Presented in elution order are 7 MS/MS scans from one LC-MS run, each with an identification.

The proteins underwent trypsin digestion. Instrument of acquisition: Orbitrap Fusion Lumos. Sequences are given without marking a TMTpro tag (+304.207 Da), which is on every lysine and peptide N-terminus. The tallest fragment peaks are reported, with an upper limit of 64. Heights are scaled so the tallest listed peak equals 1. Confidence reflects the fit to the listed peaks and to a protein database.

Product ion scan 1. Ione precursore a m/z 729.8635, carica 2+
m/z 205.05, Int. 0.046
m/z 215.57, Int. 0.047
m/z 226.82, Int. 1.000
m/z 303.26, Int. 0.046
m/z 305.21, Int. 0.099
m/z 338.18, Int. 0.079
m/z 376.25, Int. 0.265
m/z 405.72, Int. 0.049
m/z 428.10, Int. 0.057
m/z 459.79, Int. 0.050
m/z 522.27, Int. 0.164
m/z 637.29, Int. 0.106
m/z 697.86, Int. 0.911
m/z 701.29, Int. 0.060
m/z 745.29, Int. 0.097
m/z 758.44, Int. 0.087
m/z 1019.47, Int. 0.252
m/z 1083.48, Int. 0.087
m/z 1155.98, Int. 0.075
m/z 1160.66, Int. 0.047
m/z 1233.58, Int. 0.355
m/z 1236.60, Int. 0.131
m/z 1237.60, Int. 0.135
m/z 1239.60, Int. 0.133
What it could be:
1. APGLDDM(+15.99)TYR - fairly high, 90%
Annotated peaks:
697.86 → parent-CH4SO^2
376.25 → b1
1019.47 → y9-CH4SO
522.27 → y4-CH4SO
637.29 → y5-CH4SO
305.21 → intact tag
758.44 → b5
1083.48 → y9
338.18 → y2
701.29 → y5

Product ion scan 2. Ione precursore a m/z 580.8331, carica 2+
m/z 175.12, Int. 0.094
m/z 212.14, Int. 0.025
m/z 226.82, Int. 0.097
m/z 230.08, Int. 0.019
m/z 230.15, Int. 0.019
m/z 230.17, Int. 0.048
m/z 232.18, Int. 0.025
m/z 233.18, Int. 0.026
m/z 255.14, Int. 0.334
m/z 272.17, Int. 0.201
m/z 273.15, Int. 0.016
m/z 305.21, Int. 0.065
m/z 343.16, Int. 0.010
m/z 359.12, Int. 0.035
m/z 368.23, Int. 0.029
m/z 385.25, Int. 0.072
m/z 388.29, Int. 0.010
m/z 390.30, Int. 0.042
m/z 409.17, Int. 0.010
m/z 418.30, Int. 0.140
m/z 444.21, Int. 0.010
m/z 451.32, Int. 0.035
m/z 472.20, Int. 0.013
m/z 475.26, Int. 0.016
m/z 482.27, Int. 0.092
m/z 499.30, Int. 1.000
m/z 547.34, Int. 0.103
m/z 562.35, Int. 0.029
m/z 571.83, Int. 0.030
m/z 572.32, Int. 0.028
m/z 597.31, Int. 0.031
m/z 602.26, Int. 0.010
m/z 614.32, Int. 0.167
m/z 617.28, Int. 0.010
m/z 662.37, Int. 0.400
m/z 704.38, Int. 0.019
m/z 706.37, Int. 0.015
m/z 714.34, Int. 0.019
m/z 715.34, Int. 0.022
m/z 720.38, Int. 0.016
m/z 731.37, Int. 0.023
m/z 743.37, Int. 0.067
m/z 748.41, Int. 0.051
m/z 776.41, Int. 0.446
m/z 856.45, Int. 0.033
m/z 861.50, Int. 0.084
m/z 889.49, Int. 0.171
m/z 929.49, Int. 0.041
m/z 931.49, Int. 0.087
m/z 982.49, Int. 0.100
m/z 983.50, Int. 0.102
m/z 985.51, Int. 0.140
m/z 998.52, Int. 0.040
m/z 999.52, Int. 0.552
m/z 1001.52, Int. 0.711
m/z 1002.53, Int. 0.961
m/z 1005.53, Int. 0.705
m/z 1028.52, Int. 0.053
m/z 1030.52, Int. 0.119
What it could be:
1. LEDNLPR - high, 99%
Annotated peaks:
499.30 → y4
776.41 → b4
662.37 → b3
255.14 → y2-NH3
272.17 → y2
889.49 → b5
614.32 → y5
418.30 → b1
547.34 → b2
175.12 → y1
482.27 → y4-NH3
861.50 → a5
385.25 → y3
743.37 → y6
305.21 → intact tag
748.41 → a4
390.30 → a1
359.12 → internal EDN
571.83 → parent-H2O^2
368.23 → y3-NH3
572.32 → parent-NH3^2
230.08 → internal DN
472.20 → internal EDNL
343.16 → internal DNL

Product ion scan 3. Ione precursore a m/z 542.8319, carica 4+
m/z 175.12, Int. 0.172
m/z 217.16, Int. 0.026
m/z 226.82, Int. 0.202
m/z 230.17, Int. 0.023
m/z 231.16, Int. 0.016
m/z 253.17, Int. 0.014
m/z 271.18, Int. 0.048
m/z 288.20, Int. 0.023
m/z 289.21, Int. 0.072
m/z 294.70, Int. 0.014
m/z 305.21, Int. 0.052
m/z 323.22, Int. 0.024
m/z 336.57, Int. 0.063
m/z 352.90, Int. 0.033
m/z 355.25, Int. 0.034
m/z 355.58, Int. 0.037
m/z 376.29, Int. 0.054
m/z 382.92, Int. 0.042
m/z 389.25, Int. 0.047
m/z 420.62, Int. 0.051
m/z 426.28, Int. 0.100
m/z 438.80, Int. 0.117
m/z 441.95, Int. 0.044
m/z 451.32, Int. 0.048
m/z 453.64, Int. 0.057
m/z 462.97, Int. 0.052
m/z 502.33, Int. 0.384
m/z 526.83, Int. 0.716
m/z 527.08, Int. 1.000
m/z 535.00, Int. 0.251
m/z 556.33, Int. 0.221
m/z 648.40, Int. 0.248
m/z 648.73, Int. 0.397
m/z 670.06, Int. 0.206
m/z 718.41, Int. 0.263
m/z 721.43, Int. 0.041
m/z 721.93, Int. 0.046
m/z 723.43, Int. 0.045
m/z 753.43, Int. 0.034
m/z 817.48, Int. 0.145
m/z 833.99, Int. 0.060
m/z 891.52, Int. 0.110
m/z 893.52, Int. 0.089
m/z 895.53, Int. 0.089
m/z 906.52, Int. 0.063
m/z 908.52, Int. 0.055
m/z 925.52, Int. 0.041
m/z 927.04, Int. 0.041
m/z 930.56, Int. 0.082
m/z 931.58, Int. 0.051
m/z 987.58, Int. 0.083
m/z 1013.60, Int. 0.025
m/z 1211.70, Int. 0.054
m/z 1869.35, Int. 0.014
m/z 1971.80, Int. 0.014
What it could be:
1. RKPTM(+15.99)LVTDLTLR - high, 99%
Annotated peaks:
527.08 → parent-CH4SO^4 isotope
526.83 → parent-CH4SO^4
502.33 → y4
718.41 → y6
556.33 → b9^3
175.12 → y1
817.48 → y7
438.80 → b2-NH3^2
930.56 → y8
833.99 → b9^2
1211.70 → y11-CH4SO
305.21 → intact tag
271.18 → y2-NH3
389.25 → y3
288.20 → y2
231.16 → b1^2

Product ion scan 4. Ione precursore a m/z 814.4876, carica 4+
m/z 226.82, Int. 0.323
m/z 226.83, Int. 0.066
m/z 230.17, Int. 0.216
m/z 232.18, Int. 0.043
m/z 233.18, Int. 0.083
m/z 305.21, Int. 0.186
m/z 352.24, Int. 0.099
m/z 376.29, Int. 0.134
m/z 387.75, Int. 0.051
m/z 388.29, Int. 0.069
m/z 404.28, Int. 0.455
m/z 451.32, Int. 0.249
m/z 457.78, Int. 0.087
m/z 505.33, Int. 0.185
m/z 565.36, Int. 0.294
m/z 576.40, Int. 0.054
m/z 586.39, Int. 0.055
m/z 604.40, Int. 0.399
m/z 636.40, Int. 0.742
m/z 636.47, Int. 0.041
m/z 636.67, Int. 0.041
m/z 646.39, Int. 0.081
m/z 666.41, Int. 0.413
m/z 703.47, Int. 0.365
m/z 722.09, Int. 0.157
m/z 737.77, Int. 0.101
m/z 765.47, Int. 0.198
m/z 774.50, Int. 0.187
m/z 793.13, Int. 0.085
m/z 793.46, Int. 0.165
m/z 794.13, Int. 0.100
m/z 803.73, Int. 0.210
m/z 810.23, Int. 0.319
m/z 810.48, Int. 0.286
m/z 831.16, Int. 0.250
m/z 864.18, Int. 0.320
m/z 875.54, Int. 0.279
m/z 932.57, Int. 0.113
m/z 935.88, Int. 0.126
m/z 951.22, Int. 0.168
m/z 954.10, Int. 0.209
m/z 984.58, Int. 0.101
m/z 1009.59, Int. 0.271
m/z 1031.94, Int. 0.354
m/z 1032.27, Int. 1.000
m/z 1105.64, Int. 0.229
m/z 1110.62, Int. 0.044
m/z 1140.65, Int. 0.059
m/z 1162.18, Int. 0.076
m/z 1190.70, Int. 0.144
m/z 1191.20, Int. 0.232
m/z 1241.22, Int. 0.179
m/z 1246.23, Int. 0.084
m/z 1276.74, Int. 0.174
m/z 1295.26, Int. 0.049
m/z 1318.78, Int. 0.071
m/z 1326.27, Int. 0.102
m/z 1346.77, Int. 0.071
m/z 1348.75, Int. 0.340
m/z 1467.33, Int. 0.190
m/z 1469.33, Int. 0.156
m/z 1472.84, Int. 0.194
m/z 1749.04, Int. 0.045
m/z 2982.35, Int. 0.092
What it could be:
1. VTVVATGIGMDKRPEITLVTNK - high, 99%
Annotated peaks:
636.40 → y11^3
404.28 → b1
666.41 → y3
604.40 → b3
703.47 → b4
1348.75 → b11
810.23 → parent-NH3^4
565.36 → y2
810.48 → parent-NH3^4 isotope
451.32 → y1
1191.20 → y16^2 isotope
1105.64 → y14^2
954.10 → y11^2
765.47 → y4
774.50 → b5
305.21 → intact tag
505.33 → b2
1241.22 → y17^2
1276.74 → y18^2
951.22 → y21^3
793.46 → b17^3 isotope
1190.70 → y16^2
376.29 → a1
932.57 → b7
1326.27 → y19^2
794.13 → y16^3
793.13 → b17^3
646.39 → b13^3
1162.18 → y15^2
1318.78 → y9
586.39 → b3-H2O
576.40 → a3
1295.26 → b19^2

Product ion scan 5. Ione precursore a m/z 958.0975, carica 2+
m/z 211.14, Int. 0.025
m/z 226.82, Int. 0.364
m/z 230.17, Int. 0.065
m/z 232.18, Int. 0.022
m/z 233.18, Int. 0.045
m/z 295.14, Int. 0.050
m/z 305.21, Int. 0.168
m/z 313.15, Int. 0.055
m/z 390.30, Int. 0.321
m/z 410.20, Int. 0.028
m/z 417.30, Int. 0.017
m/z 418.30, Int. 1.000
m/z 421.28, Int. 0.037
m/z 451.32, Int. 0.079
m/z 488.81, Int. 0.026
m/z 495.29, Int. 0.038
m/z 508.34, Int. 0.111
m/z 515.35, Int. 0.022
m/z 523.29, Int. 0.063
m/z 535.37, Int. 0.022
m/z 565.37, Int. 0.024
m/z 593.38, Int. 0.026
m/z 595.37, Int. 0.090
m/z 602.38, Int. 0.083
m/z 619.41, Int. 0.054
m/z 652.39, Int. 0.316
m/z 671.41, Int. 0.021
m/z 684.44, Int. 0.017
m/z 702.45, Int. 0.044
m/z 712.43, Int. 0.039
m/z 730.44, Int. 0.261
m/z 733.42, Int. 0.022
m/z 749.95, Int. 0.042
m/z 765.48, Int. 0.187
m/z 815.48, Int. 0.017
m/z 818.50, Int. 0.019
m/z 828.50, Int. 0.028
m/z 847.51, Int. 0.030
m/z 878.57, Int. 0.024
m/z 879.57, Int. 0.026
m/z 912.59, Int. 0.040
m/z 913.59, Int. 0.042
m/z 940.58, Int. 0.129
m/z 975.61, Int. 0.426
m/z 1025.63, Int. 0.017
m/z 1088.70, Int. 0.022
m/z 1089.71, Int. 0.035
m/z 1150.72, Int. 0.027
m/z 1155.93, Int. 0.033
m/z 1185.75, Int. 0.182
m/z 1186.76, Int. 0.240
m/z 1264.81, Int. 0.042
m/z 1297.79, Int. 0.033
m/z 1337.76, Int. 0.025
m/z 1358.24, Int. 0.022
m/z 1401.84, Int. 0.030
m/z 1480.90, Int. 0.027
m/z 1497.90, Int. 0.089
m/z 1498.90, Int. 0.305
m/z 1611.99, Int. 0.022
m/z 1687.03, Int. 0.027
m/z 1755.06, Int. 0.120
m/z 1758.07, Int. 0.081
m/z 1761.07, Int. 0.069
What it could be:
1. LPSQPLPIIGSGK - high, 99%
Annotated peaks:
418.30 → b1
975.61 → y7
390.30 → a1
652.39 → y4
730.44 → b4
1186.76 → y9 isotope
765.48 → y5
1185.75 → y9
305.21 → intact tag
940.58 → b6
508.34 → y2
595.37 → y3
1497.90 → y12
602.38 → b3
451.32 → y1
523.29 → internal PSQPL
313.15 → internal PSQ
295.14 → internal PSQ-H2O
702.45 → a4
913.59 → a6 isotope
912.59 → a6
712.43 → b4-H2O
421.28 → internal PLPI
410.20 → internal PSQP
1150.72 → b8
593.38 → y9^2
879.57 → y6 isotope
211.14 → internal PL
878.57 → y6
1088.70 → y8
515.35 → b2

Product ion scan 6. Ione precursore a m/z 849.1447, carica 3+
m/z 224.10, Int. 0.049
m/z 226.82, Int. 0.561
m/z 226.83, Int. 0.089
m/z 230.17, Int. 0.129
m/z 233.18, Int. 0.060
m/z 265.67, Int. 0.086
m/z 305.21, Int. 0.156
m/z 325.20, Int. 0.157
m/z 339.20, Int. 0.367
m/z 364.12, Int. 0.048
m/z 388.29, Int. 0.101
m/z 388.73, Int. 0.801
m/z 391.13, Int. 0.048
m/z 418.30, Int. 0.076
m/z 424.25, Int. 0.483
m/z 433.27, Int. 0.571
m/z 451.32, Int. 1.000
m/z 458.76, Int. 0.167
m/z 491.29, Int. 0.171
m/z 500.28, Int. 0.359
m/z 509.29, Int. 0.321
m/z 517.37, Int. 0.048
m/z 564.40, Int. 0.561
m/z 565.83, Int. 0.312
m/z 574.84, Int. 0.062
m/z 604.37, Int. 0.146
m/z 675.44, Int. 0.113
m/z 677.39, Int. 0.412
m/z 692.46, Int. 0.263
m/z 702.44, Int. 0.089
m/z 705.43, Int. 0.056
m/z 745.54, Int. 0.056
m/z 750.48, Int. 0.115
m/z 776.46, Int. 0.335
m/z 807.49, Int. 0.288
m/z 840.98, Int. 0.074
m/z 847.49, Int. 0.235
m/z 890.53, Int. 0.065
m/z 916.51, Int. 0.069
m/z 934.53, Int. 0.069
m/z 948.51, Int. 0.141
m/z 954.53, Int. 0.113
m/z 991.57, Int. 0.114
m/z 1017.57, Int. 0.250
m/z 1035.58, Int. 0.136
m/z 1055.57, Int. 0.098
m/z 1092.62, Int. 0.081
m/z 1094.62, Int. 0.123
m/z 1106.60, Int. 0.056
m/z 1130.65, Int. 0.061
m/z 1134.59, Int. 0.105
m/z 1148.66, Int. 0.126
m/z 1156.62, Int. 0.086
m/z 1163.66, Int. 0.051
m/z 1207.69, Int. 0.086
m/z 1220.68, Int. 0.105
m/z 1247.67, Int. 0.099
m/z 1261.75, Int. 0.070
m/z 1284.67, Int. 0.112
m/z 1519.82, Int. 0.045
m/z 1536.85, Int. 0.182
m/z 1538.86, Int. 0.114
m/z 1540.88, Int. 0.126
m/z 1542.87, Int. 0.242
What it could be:
1. QPFVASTLLGATTM(+15.99)DQLK - high, 99%
Annotated peaks:
451.32 → y1
433.27 → b1
564.40 → y2
677.39 → b3
776.46 → b4
807.49 → y4
692.46 → y3
1017.57 → b7-H2O
847.49 → b5
305.21 → intact tag
1035.58 → b7
1148.66 → b8
991.57 → y6-CH4SO
675.44 → y3-NH3
954.53 → y5
1284.67 → y9
1220.68 → y9-CH4SO
1055.57 → y6
1156.62 → y7
1092.62 → y7-CH4SO
1261.75 → b9
916.51 → b6-H2O
934.53 → b6
890.53 → y5-CH4SO
1130.65 → b8-H2O
1163.66 → y8-CH4SO
391.13 → internal M(+15.99)DQ
364.12 → internal TM(+15.99)D

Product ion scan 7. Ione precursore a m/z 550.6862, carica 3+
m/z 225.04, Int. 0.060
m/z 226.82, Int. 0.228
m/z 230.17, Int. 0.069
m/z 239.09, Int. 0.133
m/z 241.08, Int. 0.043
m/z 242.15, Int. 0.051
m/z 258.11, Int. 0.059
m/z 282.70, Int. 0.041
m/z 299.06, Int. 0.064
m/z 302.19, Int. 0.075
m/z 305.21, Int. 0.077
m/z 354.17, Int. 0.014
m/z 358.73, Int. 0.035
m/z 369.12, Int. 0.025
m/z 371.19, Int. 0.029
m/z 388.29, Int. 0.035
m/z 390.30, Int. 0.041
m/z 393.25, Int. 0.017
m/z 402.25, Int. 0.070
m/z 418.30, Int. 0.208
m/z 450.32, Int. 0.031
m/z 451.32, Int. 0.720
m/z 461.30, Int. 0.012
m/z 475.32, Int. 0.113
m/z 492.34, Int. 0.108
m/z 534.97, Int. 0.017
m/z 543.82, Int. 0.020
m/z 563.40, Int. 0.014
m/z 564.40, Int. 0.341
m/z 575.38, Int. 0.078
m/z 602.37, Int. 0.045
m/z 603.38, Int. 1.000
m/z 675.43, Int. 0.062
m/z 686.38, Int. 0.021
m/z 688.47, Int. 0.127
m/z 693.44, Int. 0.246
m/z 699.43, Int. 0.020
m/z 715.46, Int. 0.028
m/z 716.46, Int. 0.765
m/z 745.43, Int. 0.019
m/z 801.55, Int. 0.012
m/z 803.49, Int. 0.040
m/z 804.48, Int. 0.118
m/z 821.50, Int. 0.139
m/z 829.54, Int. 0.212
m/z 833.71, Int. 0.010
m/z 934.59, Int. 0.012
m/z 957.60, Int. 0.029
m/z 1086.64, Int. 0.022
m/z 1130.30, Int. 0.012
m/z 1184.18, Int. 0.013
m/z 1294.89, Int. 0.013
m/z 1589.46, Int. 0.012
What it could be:
1. IGQLLQELK - high, 99%
Annotated peaks:
603.38 → b3
716.46 → b4
451.32 → y1
564.40 → y2
693.44 → y3
829.54 → b5
418.30 → b1
821.50 → y4
688.47 → a4
804.48 → y4-NH3
475.32 → b2
575.38 → a3
305.21 → intact tag
402.25 → y4-H2O^2
675.43 → y3-H2O
258.11 → internal QE
242.15 → internal QL
390.30 → a1
282.70 → y2^2
803.49 → y4-H2O
371.19 → internal LQE
957.60 → b6
1086.64 → b7
699.43 → b4-NH3
801.55 → a5
934.59 → y5